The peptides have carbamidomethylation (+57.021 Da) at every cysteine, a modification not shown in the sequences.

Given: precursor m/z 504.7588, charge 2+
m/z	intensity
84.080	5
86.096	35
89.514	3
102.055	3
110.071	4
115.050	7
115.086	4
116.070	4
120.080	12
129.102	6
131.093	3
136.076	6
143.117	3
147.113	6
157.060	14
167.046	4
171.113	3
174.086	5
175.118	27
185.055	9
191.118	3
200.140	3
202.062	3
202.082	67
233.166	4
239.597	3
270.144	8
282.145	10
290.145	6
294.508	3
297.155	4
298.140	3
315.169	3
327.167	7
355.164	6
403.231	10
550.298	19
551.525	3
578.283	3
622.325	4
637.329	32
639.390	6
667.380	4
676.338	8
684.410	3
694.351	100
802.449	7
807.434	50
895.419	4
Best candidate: SNLGSFIDR
Chance of being right: 0.99
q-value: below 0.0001
From protein: Transmembrane protein (TGME49_240570, S8GQ73)
Taxon: Toxoplasma gondii
Neutral mass: 1007.503 Da
Residues the ladder does not order: S1-N2
Peak assignments: {"175.12": "y1+", "290.15": "y2+", "403.23": "y3+", "550.30": "y4+", "637.33": "y5+", "694.35": "y6+", "807.43": "y7+", "202.08": "b2+", "315.17": "b3+", "676.34": "y6-H2O+", "185.06": "b2-NH3+", "297.16": "b3-H2O+", "298.14": "b3-NH3+", "355.16": "b4-NH3+", "174.09": "a2+", "143.12": "LG-CO internal", "171.11": "LG internal", "86.10": "L/I immonium", "120.08": "F immonium"}

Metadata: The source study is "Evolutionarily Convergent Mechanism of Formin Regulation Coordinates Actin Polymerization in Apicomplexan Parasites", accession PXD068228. Sample: Toxoplasma gondii ME49. Sample conditions: strain: ME49; extract: in-gel tryptic digest. The proteins were cleaved with trypsin. The instrument was Orbitrap Eclipse.